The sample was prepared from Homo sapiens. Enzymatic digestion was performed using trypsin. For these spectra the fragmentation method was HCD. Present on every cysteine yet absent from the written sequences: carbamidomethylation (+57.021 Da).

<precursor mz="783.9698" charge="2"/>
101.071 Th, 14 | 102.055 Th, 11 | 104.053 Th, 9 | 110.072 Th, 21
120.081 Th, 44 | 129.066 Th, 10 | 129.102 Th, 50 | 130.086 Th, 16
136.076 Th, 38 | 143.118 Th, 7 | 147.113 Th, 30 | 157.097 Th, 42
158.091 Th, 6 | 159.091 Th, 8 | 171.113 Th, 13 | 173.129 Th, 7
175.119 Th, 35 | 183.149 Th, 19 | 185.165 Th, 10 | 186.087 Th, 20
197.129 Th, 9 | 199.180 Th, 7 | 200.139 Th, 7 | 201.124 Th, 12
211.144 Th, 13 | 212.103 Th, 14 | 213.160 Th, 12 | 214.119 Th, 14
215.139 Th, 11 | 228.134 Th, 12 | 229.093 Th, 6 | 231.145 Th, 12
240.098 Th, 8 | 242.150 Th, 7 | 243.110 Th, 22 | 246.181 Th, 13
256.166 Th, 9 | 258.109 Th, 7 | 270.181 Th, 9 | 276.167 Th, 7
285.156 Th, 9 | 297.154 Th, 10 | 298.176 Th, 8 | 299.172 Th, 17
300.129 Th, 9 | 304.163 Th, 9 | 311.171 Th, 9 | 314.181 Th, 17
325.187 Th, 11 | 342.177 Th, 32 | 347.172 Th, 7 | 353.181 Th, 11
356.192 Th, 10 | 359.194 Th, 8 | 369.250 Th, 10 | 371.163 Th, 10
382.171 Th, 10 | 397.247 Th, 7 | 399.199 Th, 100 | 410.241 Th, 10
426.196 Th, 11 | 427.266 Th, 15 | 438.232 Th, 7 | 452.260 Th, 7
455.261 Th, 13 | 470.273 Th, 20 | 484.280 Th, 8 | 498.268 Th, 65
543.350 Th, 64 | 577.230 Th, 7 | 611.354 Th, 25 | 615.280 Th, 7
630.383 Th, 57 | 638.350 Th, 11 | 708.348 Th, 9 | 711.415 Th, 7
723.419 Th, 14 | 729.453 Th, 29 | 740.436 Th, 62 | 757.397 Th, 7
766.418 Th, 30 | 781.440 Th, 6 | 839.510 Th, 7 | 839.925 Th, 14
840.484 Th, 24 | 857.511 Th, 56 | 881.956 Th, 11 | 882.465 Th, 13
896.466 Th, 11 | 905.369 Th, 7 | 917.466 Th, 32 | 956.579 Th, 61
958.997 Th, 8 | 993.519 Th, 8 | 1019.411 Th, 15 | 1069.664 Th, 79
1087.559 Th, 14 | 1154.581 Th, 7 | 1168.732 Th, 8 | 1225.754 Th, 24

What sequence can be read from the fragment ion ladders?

In neutral form, the 2+ precursor at m/z 783.9698 has a mass of 1565.925 Da.

y series (read from the C-terminus; start 19.018, water plus a proton):
y1 147.113: +128.095 = K
y2 246.181: +99.068 = V
y ion 543.350: +297.169 = an open gap
y ion 630.383: +87.033 = S
y ion 729.453: +99.070 = V
y ion 857.511: +128.058 = Q
y ion 956.579: +99.068 = V
y ion 1069.664: +113.085 = L/I
y ion 1168.732: +99.068 = V
y ion 1225.754: +57.022 = G
Last y ion to whole peptide (MH+): 341.18 = an open gap

b-ion ladder, read starting at the N-terminus, from a single proton (1.007):
b ion 157.097: +156.090 = maybe R, or G + V; order not shown
b ion 214.119: +57.022 = G
b ion 342.177: +128.058 = Q
b ion 399.199: +57.022 = G
b ion 498.268: +99.069 = V
b ion 611.354: +113.086 = L/I

Partial sequence: [gap 156.090]GQGVLVQVS[gap 297.169]VK. L stands for leucine or isoleucine, which have the same mass.

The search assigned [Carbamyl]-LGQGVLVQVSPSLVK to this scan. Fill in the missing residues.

The gap of 156.090 is [Carbamyl]-L, calculated 156.090.
The gap of 297.169 is PSL, calculated 297.169.
Its calculated mass is 1565.914 Da, and the precursor gives 1565.925.

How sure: firm, 99%
Identified fragments: [(101.07, "immonium Q"), (129.10, "a(1)"), (130.09, "y(1)-NH3"), (147.11, "y(1)"), (157.10, "b(1)"), (173.13, "internal SL-CO"), (185.17, "internal VL-CO"), (186.09, "internal GQ"), (200.14, "internal VQ-CO"), (201.12, "internal SL"), (213.16, "internal VL"), (214.12, "b(2)"), (228.13, "internal VQ"), (243.11, "internal GQG"), (246.18, "y(2)"), (270.18, "internal GVL"), (285.16, "internal QGV"), (298.18, "internal PSL"), (314.18, "a(3)"), (342.18, "b(3)"), (369.25, "internal GVLV"), (382.17, "b(4)-NH3"), (397.25, "internal PSLV"), (399.20, "b(4)"), (470.27, "a(5)"), (498.27, "b(5)"), (543.35, "y(5)"), (611.35, "b(6)"), (630.38, "y(6)"), (729.45, "y(7)"), (840.48, "y(8)-NH3"), (857.51, "y(8)"), (956.58, "y(9)"), (1069.66, "y(10)"), (1168.73, "y(11)"), (1225.75, "y(12)")]